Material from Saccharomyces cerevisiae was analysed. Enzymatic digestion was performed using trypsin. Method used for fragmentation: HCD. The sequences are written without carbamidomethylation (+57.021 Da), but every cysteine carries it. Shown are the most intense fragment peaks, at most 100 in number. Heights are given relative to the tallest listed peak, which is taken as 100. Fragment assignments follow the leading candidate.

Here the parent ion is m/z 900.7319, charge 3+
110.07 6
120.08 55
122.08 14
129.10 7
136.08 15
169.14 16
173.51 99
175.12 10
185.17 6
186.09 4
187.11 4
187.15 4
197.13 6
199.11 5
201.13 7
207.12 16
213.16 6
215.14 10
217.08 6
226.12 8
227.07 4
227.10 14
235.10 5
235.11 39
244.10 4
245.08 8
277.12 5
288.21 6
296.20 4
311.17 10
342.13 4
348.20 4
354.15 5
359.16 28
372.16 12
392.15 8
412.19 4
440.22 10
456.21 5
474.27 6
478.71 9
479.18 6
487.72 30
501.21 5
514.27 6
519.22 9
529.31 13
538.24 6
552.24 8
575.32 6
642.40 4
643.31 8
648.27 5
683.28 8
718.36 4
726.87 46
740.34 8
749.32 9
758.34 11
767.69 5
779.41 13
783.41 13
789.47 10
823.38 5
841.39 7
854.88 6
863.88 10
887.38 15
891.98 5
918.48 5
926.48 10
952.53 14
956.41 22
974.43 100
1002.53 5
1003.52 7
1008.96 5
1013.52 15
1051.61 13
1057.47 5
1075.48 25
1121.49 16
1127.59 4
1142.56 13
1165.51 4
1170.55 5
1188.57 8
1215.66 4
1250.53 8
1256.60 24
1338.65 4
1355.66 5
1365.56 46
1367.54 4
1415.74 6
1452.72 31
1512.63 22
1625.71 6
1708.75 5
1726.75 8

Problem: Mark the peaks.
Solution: y(2) 235.10, y(3) 372.16, y(4) 519.22, y(5) 648.27, y(6) 749.32, y(8) 974.43, y(8)^2+ 487.72, y(9) 1075.48, y(9)^2+ 538.24, y(10) 1188.57, b(4) 514.27, b(5) 643.31, b(6) 758.34, b(7) 887.38, b(9) 1121.49, b(10) 1250.53, b(11) 1365.56, b(11)^2+ 683.28, b(12) 1512.63, b(13) 1625.71, b(14) 1726.75, b(14)^2+ 863.88, y(2)-18 217.08, y(3)-18 354.15, y(4)-18 501.21, y(8)-18^2+ 478.71, y(9)-18 1057.47, y(10)-18 1170.55, b(8)-18 956.41, b(9)-18^2+ 552.24, b(14)-18 1708.75, b(14)-18^2+ 854.88, internal LT-28 187.15, internal LT-18 197.13, internal TP 199.11, internal SF-28 207.12, internal LT 215.14, internal PQ 226.12, internal ED-18 227.07, internal SF 235.11, internal ED 245.08, internal FE 277.12, internal QTE 359.16, internal FED 392.15, internal PQTE 456.21, internal DESF 479.18, internal PQTEFH 740.34, imm H 110.07, imm F 120.08

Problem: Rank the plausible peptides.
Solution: DRLEEDESFEDFLTPQTEFHTD [0.98]

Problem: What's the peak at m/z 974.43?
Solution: The peak at m/z 974.43 belongs to y(8), i.e. the last 8 residues (PQTEFHTD), charge 1+.

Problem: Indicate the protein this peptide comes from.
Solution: Glutamate--tRNA ligase, cytoplasmic (GUS1, P46655), residues 633 to 654.

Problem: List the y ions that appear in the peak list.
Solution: y2, y3, y4, y5, y6, y8, y9 and y10.